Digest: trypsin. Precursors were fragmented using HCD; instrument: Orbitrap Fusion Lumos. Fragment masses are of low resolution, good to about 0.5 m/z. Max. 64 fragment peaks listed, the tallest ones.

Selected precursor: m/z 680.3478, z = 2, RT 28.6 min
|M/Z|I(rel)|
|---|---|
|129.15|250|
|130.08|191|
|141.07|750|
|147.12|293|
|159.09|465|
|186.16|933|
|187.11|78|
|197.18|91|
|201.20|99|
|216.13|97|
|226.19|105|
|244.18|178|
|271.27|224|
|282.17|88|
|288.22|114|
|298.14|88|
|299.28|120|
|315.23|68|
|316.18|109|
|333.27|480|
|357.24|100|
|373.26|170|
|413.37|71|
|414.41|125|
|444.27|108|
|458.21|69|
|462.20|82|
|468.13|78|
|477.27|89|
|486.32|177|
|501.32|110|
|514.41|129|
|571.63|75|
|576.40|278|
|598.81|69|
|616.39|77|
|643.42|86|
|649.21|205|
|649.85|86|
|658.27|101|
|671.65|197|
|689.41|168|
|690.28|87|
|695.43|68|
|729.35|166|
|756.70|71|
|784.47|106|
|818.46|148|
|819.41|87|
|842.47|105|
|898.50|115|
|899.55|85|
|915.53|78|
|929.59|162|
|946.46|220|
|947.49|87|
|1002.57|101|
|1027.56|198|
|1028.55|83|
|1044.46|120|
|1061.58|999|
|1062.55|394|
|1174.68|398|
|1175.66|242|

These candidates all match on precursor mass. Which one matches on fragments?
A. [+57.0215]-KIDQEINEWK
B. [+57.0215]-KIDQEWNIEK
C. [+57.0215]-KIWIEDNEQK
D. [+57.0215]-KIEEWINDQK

A: [+57.0215]-KIDQEINEWK. b and y ions matched: 17 for A, 11 for B, 7 for C and 5 for D.

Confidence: probable
Assigned peaks: 129.15 y1-H2O+, 147.12 y1+, 159.09 W immonium, 186.16 b1+, 271.27 a2+, 282.17 b2-NH3+, 299.28 b2+, 315.23 y2-H2O+, 316.18 y2-NH3+, 333.27 y2+, 414.41 b3+, 444.27 y3-H2O+, 462.20 y3+, 514.41 a4+ or b8++, 576.40 y4+, 643.42 a5+, 671.65 precursor-H2O++, 689.41 y5+, 690.28 y5+ isotope, 784.47 b6+, 818.46 y6+, 819.41 y6+ isotope, 898.50 b7+, 899.55 b7+ isotope, 946.46 y7+, 947.49 y7+ isotope, 1027.56 b8+, 1028.55 b8+ isotope, 1061.58 y8+, 1062.55 y8+ isotope, 1174.68 y9+, 1175.66 y9+ isotope